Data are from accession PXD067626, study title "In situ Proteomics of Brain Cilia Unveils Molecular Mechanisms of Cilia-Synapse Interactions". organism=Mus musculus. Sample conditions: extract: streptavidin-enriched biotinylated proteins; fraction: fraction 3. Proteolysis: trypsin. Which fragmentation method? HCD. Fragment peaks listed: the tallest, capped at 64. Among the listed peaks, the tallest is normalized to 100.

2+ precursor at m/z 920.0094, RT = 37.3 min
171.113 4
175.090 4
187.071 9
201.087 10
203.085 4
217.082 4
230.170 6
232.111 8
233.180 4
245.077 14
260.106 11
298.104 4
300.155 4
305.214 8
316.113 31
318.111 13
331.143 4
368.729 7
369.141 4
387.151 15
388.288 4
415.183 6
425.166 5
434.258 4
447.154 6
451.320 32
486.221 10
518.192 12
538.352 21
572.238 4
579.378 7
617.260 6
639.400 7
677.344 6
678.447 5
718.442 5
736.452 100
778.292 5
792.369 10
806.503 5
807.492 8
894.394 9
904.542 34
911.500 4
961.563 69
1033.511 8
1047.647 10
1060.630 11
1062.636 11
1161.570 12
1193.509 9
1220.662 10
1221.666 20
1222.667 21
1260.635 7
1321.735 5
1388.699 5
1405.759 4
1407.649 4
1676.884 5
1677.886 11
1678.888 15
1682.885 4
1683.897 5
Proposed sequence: [TMTpro]-EQDDGALQVQK[TMTpro]
Probability: 0.99
Modified residues: a TMTpro tag on the N-terminus and a TMTpro tag on K11 | Precursor mass error: +0.6 ppm | Cleavages seen: 7 of 10 | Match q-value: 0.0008 | Protein: Myotubularin-related protein 12 (Mtmr12, Q80TA6) | Location: 284-294 | Neutral mass: 1838.004 Da | Residues whose order the peaks leave open: Q2-D3, G5-L7
Labelled peaks:
ion	m/z
y1	451.320
y2	579.378
y3	678.447
y4	806.503
y7	1047.647
y10	1405.759
b1	434.258
b3	677.344
b4	792.369
b7	1033.511
b8	1161.570
b9	1260.635
b10	1388.699
precursor-NH3^2+	911.500
whole tag	305.214